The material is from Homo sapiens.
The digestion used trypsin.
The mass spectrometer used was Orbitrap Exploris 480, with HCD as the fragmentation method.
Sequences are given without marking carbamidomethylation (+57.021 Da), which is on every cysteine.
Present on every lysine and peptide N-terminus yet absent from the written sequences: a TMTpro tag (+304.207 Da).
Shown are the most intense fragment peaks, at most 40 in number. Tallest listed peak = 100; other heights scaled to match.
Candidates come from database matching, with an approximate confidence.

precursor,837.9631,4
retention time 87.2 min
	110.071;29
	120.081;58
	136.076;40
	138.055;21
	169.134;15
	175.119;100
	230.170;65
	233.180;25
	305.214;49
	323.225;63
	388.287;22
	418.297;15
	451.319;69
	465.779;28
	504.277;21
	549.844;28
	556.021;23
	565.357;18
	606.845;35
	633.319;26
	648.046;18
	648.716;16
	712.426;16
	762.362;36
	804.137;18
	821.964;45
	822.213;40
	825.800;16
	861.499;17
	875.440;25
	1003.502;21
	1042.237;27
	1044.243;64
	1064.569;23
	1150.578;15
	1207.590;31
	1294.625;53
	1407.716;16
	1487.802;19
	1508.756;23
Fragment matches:
- y1, 175.119
- y4, 504.277
- y5, 633.319
- y6, 762.362
- y7, 875.440
- y8, 1003.502
- y9, 1150.578
- y10, 1207.590
- y11, 1294.625
- y12, 1407.716
- y13, 1508.756
- b4^2, 549.844
- b6^3, 565.357
- b8^3, 648.046
- p-CH4SO^4, 821.964
- immonium F, 120.081
- immonium Y, 136.076
- whole tag, 305.214
- p-CH4SO^4+i, 822.213
Candidate peptides: {"KVFDKYM[Oxidation]TISGFQIEETIDR": "99%"}
Modifications: oxidation on M7; Formula: C133[13C]21H245N29[15N]6O44S; Precursor error: -0.7 ppm; Explained intensity: 51%; Cleavages seen: 13 of 19; Protein: Annexin A5 (ANXA5, P08758); Residues: 208-227; Taxon: Homo sapiens